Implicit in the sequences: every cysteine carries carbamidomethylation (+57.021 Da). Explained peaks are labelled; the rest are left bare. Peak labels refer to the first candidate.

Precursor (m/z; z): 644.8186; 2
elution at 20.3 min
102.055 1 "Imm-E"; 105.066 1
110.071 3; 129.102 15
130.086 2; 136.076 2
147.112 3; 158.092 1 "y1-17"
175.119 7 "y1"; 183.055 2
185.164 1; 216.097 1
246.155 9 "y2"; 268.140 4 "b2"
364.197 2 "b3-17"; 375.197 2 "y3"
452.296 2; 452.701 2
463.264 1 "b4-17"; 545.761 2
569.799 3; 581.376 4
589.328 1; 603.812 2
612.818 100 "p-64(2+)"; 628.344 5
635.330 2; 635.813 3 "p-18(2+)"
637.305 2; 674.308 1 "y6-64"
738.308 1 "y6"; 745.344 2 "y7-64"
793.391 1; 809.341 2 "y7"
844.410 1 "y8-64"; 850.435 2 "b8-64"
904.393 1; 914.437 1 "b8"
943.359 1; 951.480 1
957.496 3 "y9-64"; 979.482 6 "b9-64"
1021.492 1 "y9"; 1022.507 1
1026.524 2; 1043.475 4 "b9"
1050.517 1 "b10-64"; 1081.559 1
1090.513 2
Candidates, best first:
- [-17.0265]-QRLVASM[+15.9949]EEAR: 99%
Mods: cyclisation to pyroglutamate on the N-terminus and oxidation on M7 | Elemental formula: C52H89N17O19S | Theoretical neutral mass: 1287.6241 Da | Source protein: Plectin (PLEC, Q15149) | Observed mass: 1287.623 Da | Order not fixed by the main ion series: Q1-R2, L3-V4, S6-E8

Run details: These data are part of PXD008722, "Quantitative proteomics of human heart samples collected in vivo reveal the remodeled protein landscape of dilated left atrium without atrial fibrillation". Sample origin: Homo sapiens. Recorded for this sample: material: right atrium biopsy; clinical group: mitral valve regurgitation; fraction: 12. Protease used: trypsin. Mass spectrometer: Q Exactive. Fragmentation method: HCD.